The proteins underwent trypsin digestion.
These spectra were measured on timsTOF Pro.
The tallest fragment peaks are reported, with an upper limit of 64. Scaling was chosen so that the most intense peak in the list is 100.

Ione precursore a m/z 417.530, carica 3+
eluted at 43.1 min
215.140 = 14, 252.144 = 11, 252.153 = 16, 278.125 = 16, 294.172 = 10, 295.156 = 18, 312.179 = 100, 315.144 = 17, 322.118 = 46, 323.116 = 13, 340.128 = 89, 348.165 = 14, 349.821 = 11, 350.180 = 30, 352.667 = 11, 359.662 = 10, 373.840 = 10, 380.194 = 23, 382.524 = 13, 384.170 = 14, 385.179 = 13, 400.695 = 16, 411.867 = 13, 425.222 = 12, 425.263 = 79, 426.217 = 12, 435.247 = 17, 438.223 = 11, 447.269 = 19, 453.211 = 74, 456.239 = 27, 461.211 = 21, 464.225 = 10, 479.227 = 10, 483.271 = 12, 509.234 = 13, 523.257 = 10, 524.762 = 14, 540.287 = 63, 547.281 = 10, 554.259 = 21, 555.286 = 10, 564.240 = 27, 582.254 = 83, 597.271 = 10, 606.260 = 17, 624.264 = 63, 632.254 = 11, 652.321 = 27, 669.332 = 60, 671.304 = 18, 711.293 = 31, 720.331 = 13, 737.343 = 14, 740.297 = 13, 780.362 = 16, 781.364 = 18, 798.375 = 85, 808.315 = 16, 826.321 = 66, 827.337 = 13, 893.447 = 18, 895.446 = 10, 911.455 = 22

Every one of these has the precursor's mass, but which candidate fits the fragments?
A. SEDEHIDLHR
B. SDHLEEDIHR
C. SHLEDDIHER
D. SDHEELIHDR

SDHLEEDIHR (B).

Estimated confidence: 99%
Peak annotations: {"312.18": "y2", "340.13": "b3", "798.38": "y6", "582.25": "b5", "425.26": "y3", "453.21": "b4", "826.32": "b7", "540.29": "y4", "669.33": "y5", "322.12": "b3-H2O", "711.29": "b6", "350.18": "y8 3+", "456.24": "y7 2+", "564.24": "b5-H2O", "380.19": "int. HLE", "911.46": "y7", "554.26": "a5", "893.45": "y7-H2O", "295.16": "y2-NH3", "780.36": "y6-H2O", "808.32": "b7-H2O", "524.76": "y8 2+", "509.23": "int. HLEE", "523.26": "y4-NH3"}